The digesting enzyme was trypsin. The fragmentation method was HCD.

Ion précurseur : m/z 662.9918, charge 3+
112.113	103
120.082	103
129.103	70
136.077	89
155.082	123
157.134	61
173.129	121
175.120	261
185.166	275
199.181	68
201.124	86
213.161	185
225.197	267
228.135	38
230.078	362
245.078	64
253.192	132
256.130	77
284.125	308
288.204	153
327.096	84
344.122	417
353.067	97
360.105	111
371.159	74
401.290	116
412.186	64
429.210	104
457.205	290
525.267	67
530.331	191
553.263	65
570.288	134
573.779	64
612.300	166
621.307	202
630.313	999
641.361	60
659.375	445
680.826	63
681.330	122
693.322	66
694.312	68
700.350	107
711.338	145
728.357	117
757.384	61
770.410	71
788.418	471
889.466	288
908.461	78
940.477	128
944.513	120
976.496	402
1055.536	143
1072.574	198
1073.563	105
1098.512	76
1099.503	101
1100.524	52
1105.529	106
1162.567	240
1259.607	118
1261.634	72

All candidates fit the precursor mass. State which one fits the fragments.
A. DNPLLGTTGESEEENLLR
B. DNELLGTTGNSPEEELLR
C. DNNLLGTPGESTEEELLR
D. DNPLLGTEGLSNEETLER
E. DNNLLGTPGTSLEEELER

DNNLLGTPGESTEEELLR, listed as C. Matched b and y ions per candidate: 4 for A, 7 for B, 19 for C, 2 for D and 12 for E.

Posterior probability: 0.99
Annotated peaks: y1 +R = 175.120; y2 +L = 288.204; y3 +L = 401.290; y4 +E = 530.331; y5 +E = 659.375; y6 +E = 788.418; y7 +T = 889.466; y8 +S = 976.496; y9 +E = 1105.529; y10 +G = 1162.567; y11 +P = 1259.607; y11++ = 630.313; y12++ +T = 680.826; b2 +DN = 230.078; b3 +N = 344.122; b4 +L = 457.205; b5 +L = 570.288; b7 +GT = 728.357; b11 = 1098.512; y5-H2O = 641.361; y6-H2O = 770.410; y11-H2O++ = 621.307; y13-H2O++ = 700.350; y14-NH3++ = 757.384; b3-NH3 = 327.096; b7-NH3 = 711.338; a4 = 429.210; PG internal = 155.082; NL internal = 228.135; GTP internal = 256.130; PGE internal = 284.125; PGES internal = 371.159